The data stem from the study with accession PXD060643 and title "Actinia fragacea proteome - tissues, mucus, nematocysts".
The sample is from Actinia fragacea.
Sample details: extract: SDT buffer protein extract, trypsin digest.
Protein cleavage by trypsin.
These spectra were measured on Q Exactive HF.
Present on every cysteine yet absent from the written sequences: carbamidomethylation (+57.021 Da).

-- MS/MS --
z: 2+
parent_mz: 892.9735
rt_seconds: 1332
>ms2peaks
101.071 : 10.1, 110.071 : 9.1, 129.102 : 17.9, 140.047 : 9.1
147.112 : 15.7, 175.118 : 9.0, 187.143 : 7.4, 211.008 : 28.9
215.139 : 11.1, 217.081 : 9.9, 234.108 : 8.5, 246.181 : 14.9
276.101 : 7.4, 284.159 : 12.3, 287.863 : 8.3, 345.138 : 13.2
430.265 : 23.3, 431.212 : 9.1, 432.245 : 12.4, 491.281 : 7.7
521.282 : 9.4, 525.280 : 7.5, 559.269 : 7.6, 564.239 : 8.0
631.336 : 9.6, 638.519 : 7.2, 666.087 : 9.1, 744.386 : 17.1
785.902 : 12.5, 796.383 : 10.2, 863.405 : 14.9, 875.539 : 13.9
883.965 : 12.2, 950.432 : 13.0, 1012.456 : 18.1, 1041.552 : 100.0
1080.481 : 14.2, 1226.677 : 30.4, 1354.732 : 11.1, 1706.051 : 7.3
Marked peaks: y1 147.112, y2 246.181, y4 432.245, y6 631.336, y10 1041.552, y10++ 521.282, y12 1226.677, y13 1354.732, y15++ 785.902, b2 215.139, b4 431.212, b5 559.269, b7 744.386, y1-H2O 129.102, b3-H2O 284.159, a2 187.143, precursor-H2O++ 883.965, int. SE 217.081, int. SEQ 345.138, immonium Q 101.071
Best hit: LTSEQGKPLAEAQGEVK, probability 0.99
PTMs: none
Chemical formula: C76H129N21O28
Error: +0.5 ppm
Share of listed intensity explained: 59%
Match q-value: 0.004
Observed mass: 1783.932 Da
Specificity: one end was not made by the enzyme
Order taken from the database: L1-T2, S3-E4, G6-K7, P8-E11, A12-Q13, G14-E15